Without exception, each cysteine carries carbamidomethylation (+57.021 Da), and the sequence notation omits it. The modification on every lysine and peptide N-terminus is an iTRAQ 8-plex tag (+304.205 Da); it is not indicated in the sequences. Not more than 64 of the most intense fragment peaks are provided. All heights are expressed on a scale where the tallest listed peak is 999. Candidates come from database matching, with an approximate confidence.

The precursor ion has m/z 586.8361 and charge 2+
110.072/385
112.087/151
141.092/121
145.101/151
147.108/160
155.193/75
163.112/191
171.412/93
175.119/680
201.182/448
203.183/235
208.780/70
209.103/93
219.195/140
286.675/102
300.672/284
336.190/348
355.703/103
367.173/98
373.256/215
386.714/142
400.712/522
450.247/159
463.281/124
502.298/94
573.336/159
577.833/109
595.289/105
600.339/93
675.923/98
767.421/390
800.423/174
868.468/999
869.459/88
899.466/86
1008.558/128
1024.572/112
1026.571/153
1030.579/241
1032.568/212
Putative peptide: TGHAEVVR, 99%
Error: -3.4 ppm
Intensity explained: 46%
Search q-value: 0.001
Protein: Mitochondrial peptide methionine sulfoxide reductase (MSRA, A0A8C2QTI4)
Observed mass: 1171.658 Da
Stretches of unproven order: none
Identified fragments:
110.07	immonium H
112.09	immonium R-NH3
175.12	y1
209.10	int. HA
336.19	b4++
355.70	y6++
373.26	y3
400.71	b5++
450.25	b6++
463.28	b2
502.30	y4
573.34	y5
577.83	prec-H2O++
600.34	b3
767.42	y7
800.42	b5

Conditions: Sampled organism(s): Capra hircus. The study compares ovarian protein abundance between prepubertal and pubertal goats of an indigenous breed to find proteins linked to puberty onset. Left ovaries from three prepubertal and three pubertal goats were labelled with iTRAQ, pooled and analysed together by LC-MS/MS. The sample: strain: Anhui white goat; material: ovary; itraq mix: prepubertal and pubertal ovaries. Proteolytic enzyme: trypsin. Spectra from Q Exactive HF.